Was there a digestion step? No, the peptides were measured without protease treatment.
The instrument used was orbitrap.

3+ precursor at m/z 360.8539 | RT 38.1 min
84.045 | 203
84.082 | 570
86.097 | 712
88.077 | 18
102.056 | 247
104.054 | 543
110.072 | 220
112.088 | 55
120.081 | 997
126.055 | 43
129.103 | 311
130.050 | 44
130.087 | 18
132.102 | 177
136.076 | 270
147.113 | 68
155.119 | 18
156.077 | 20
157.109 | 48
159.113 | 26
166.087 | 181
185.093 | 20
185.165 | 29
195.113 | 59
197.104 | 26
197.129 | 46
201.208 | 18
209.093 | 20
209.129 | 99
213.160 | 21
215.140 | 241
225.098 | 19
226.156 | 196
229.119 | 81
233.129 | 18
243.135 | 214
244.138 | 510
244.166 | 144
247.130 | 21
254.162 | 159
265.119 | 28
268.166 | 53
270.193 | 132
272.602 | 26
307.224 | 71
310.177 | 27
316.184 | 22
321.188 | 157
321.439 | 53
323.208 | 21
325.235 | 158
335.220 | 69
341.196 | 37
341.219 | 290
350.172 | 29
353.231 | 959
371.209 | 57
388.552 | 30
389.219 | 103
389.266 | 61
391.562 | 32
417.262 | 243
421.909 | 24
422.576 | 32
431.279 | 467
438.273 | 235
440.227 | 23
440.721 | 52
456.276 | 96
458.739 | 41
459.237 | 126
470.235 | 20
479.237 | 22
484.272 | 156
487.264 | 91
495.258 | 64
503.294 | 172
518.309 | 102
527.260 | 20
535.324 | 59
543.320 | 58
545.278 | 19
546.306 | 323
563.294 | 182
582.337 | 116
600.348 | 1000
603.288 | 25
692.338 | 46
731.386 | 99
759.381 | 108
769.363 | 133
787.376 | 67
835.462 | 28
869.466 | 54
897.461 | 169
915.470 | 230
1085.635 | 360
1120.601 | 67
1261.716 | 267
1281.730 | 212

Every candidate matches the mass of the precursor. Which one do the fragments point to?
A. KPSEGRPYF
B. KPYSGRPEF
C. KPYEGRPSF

C = KPYEGRPSF. A count of matched b and y ions gives 3 for A, 6 for B and 9 for C.

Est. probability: 0.99
Marked peaks:
84.045,E-H2O immonium
84.082,K-NH3 immonium
102.056,E immonium
112.088,R-NH3 immonium
120.081,F immonium
136.076,Y immonium
166.087,y1
195.113,b3 2+
209.129,b2-NH3
226.156,b2
350.172,y3
371.209,b3-H2O
389.219,b3
563.294,y5
692.338,y6
731.386,b6
897.461,b8-H2O
915.470,b8